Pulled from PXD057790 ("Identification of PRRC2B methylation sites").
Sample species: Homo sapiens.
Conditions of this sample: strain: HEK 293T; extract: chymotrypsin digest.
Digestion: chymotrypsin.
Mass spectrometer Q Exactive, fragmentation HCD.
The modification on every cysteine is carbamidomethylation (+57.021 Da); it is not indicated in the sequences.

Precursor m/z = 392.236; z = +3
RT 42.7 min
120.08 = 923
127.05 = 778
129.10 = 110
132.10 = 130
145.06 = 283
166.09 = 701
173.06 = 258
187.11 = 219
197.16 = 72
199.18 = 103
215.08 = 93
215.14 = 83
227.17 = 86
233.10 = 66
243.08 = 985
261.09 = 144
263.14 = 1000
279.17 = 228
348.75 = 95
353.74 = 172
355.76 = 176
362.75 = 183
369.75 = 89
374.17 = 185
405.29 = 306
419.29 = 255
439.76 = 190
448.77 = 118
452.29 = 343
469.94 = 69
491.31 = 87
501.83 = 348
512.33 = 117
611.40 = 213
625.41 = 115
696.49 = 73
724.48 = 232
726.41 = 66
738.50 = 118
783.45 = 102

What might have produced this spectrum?
GDVQRVKILF
Assignment confidence: confident, 99%

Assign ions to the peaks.
immonium F 120.08 | a2 145.06 | y1 166.09 | b2 173.06 | y2 279.17 | b8-H2O²⁺ 439.76 | b8²⁺ 448.77 | y7²⁺ 452.29 | y8²⁺ 501.83 | internal-QRVK 512.33 | b7 783.45

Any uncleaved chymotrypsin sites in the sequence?
1, C-terminal to L9.

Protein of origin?
Polypyrimidine tract-binding protein 1 (PTBP1, P26599), residues 388 to 397.

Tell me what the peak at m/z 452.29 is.
The identity of the m/z 452.29 peak is y7²⁺: the last 7 residues (QRVKILF), charge 2+.